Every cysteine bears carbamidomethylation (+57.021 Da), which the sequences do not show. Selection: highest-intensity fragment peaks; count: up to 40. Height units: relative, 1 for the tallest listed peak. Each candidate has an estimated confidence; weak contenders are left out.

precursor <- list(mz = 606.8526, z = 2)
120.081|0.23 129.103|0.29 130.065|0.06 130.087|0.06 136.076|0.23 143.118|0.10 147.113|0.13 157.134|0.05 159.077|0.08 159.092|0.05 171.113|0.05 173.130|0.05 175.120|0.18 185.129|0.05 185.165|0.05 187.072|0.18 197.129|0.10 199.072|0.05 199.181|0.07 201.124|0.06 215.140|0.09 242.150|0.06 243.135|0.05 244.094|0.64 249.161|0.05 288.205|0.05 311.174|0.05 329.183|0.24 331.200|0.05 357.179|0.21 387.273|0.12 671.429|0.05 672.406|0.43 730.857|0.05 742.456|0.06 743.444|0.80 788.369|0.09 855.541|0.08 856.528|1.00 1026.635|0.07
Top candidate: DAGIIAGLN[Deamidated]VLR
Confidence in the match: 99%
Elemental formula: C53H93N15O17 | Backbone bonds with an ion: 8 of 11 | Observed mass: 1211.691 Da | Order taken from the database: D1-A2, G7-N9
Marked peaks:
internal GI-CO: 143.12
internal IA-CO: 157.13
a(2): 159.08
internal GI: 171.11
y(1): 175.12
internal IA: 185.13
b(2): 187.07
internal AGI: 242.15
b(3): 244.09
y(2): 288.21
a(4): 329.18
b(4): 357.18
y(3): 387.27
y(6): 672.41
y(7): 743.44
y(8): 856.53
y(10): 1026.64

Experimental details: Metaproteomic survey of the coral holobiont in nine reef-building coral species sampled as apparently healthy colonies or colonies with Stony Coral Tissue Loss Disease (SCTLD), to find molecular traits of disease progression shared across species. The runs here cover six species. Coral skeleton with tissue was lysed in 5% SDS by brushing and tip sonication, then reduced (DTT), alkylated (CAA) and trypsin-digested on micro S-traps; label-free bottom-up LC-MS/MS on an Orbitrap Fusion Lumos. Experimental condition: organism: Pseudodiploria clivosa; material: coral nubbin (tissue with skeleton). Digestion of the proteins employed trypsin. The mass spectrometer was Orbitrap Fusion Lumos.